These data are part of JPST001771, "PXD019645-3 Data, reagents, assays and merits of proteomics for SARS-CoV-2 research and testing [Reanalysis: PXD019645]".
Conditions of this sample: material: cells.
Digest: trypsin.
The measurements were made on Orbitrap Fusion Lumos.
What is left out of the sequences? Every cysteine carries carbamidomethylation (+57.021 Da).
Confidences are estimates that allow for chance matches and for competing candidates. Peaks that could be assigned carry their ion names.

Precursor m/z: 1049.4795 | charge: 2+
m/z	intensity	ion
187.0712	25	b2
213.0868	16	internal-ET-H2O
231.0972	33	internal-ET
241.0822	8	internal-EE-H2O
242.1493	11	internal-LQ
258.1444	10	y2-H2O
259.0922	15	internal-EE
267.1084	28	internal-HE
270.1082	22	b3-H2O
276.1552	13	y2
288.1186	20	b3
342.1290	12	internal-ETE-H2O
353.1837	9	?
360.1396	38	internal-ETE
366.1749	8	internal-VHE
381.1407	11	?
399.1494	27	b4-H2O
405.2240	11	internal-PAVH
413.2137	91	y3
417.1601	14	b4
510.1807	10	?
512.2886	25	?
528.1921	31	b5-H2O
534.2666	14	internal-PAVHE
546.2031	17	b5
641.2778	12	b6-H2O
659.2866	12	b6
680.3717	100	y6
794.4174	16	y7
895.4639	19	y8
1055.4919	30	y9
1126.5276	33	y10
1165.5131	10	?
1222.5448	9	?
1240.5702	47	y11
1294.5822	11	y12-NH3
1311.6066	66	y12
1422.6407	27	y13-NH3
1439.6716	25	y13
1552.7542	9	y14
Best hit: GETEELQANACTNPAVHEK - almost certain, 99%
PTMs: only the fixed ones
Calculated mass: 2096.9433 Da
Bonds covered: 14 of 18